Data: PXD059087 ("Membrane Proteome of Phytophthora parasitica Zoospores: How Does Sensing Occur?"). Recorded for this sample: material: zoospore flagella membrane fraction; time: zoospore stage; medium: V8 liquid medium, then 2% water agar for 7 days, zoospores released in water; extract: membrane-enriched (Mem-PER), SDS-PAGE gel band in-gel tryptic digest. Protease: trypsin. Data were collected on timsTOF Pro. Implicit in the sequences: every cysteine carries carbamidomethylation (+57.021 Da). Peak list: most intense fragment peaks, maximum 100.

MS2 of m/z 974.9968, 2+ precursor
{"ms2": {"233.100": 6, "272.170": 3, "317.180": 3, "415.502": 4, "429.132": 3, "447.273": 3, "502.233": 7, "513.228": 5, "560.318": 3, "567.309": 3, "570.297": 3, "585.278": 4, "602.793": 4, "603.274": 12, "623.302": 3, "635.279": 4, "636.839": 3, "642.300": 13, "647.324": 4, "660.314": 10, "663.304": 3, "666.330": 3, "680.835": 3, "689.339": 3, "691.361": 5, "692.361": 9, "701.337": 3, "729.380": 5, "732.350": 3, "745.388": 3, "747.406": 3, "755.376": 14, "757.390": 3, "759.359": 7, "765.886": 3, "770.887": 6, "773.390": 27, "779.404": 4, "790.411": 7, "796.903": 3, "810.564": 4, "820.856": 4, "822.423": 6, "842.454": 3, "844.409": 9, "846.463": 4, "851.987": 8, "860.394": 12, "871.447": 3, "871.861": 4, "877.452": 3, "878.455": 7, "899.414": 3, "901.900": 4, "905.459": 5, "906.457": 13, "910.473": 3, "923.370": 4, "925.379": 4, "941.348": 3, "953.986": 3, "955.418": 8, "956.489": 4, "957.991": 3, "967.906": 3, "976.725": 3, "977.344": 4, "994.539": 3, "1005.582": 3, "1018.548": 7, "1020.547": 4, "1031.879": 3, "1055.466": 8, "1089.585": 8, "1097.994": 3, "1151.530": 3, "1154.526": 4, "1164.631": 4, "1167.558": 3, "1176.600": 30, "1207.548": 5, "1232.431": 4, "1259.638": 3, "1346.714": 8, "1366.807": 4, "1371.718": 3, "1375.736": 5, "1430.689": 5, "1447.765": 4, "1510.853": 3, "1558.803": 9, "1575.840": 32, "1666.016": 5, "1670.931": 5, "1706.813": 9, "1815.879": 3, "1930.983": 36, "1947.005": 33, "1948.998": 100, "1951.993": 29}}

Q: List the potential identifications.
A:
1. EMIQTGISAIDVMNSIAR | very high, 99%

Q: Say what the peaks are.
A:
233.100 a2
502.233 b4
560.318 y5
585.278 b5-H2O
603.274 b5
636.839 y12-NH3(2+)
642.300 b6-H2O
660.314 b6
691.361 y6
755.376 b7-H2O
773.390 b7
779.404 y15-H2O(2+)
790.411 y7
905.459 y8
910.473 y17(2+)
1018.548 y9
1089.585 y10
1176.600 y11
1346.714 y13
1447.765 y14
1558.803 y15-NH3
1575.840 y15
1670.931 y16-H2O
1948.998 precursor

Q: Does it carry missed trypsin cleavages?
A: There are none.